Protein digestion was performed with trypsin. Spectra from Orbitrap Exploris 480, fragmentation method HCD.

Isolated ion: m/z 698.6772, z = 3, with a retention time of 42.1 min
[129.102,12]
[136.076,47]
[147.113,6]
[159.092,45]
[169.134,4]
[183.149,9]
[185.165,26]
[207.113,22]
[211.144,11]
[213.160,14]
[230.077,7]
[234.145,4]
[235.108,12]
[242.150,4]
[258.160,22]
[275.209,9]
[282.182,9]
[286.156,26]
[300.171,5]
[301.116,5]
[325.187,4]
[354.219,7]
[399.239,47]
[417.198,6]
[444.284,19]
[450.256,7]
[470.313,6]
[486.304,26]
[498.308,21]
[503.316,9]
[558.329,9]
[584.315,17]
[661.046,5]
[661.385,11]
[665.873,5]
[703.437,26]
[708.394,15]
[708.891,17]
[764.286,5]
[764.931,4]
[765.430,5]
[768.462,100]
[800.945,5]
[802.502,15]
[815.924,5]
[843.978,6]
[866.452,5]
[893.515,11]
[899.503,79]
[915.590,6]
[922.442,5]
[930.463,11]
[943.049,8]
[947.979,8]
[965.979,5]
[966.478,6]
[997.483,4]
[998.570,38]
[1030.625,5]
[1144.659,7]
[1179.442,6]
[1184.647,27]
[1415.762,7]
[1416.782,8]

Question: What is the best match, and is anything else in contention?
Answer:
  YANDNADWNDLVSILDKK: 99%

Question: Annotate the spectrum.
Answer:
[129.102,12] [y1-H2O]
[136.076,47] [Imm-Y]
[147.113,6] [y1]
[159.092,45] [Imm-W]
[169.134,4] [?]
[183.149,9] [?]
[185.165,26] [?]
[207.113,22] [a2]
[211.144,11] [?]
[213.160,14] [?]
[230.077,7] [?]
[234.145,4] [?]
[235.108,12] [b2]
[242.150,4] [?]
[258.160,22] [?]
[275.209,9] [y2]
[282.182,9] [?]
[286.156,26] [?]
[300.171,5] [?]
[301.116,5] [int AND]
[325.187,4] [?]
[354.219,7] [?]
[399.239,47] [?]
[417.198,6] [?]
[444.284,19] [?]
[450.256,7] [?]
[470.313,6] [?]
[486.304,26] [?]
[498.308,21] [?]
[503.316,9] [y4]
[558.329,9] [?]
[584.315,17] [?]
[661.046,5] [?]
[661.385,11] [?]
[665.873,5] [y11++]
[703.437,26] [y6]
[708.394,15] [?]
[708.891,17] [?]
[764.286,5] [b7]
[764.931,4] [?]
[765.430,5] [?]
[768.462,100] [?]
[800.945,5] [?]
[802.502,15] [y7]
[815.924,5] [y14++]
[843.978,6] [?]
[866.452,5] [?]
[893.515,11] [?]
[899.503,79] [?]
[915.590,6] [y8]
[922.442,5] [?]
[930.463,11] [y16++]
[943.049,8] [?]
[947.979,8] [?]
[965.979,5] [y17++]
[966.478,6] [y17++ isotope]
[997.483,4] [?]
[998.570,38] [?]
[1030.625,5] [y9]
[1144.659,7] [y10]
[1179.442,6] [b10]
[1184.647,27] [?]
[1415.762,7] [?]
[1416.782,8] [?]

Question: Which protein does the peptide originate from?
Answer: Aminopeptidase N (Celly_0857, F0RD02, Cellulophaga lytica), residues 434 to 451.

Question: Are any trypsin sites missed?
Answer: n = 1; after K17.

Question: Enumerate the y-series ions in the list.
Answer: y1, y2, y4, y6, y7, y8, y9, y10, y11, y14, y16 and y17.

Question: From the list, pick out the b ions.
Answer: b2, b7 and b10.